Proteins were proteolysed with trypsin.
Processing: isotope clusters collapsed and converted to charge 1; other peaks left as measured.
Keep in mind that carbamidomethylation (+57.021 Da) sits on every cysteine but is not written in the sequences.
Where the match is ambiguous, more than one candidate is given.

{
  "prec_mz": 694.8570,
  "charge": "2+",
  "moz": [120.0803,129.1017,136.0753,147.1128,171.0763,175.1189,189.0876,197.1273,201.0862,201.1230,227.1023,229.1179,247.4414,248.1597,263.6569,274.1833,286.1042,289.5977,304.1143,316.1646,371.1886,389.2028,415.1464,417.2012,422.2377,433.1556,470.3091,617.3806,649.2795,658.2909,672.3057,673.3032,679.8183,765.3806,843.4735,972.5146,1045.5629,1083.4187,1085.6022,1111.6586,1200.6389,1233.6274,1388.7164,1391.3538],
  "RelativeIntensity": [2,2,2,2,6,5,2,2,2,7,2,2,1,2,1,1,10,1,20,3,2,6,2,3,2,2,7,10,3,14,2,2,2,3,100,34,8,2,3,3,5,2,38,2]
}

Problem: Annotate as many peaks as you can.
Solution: 120.0803 is immonium F, 171.0763 is b(2)-H2O, 175.1189 is y(1), 189.0876 is b(2), 197.1273 is int(PV), 201.1230 is int(DI-CO), 227.1023 is int(EP), 229.1179 is int(DI), 286.1042 is b(3)-H2O, 304.1143 is b(3), 389.2028 is a(4), 417.2012 is b(4), 422.2377 is y(7)^2, 470.3091 is y(4), 617.3806 is y(5), 843.4735 is y(7), 972.5146 is y(8), 1085.6022 is y(9), 1200.6389 is y(10), 1388.7164 is parent

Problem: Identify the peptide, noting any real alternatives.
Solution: {"STDIEPEFPVVR": "99%"}

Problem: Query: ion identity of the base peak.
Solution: The m/z 843.4735 peak is y(7), meaning the last 7 residues (PEFPVVR), charge 1+.

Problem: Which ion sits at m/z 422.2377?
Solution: The signal at m/z 422.2377 corresponds to y(7)^2, namely the last 7 residues (PEFPVVR), charge 2+.